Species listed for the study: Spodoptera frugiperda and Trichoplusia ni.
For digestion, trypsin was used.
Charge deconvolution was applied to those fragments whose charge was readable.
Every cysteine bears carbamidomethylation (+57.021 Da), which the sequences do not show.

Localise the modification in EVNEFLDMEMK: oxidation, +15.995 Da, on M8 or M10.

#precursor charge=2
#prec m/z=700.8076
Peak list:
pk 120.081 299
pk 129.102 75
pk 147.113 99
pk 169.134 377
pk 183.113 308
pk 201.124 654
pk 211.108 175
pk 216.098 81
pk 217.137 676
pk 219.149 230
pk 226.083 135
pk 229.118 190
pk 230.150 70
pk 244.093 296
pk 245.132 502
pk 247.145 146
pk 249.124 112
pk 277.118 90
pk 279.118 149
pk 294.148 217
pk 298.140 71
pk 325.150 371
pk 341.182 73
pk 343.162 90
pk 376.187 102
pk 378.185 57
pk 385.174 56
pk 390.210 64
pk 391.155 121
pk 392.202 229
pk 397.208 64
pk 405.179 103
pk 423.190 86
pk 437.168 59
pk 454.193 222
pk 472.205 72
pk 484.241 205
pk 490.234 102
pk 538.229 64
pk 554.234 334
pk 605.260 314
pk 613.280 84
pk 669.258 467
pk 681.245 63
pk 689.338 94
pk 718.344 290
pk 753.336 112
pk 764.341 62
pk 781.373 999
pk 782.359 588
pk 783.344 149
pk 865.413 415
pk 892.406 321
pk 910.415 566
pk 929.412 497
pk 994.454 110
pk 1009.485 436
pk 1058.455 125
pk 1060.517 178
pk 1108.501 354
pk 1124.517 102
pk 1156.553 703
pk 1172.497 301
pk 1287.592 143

For y2 at 294.148 and y3 at 423.190, M10 gives a match and placement on M8 gives none. The position is M10, as in EVNEFLDMEM(ox)K.

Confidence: 0.99
Peak assignments:
y1: 147.113
y2: 294.148
y3: 423.190
y4: 554.234
y5: 669.258
y7: 929.412
y8: 1058.455
y9: 1172.497
b2: 229.118
b3: 343.162
b4: 472.205
y1-H2O: 129.102
y2-CH4SO: 230.150
y2-NH3: 277.118
y3-H2O: 405.179
y4-CH4SO: 490.234
y5-CH4SO: 605.260
y6-CH4SO: 718.344
y7-CH4SO: 865.413
y8-CH4SO: 994.454
y9-CH4SO: 1108.501
b2-H2O: 211.108
b3-H2O: 325.150
b4-H2O: 454.193
a2: 201.124
FLD internal: 376.187
Imm-F: 120.081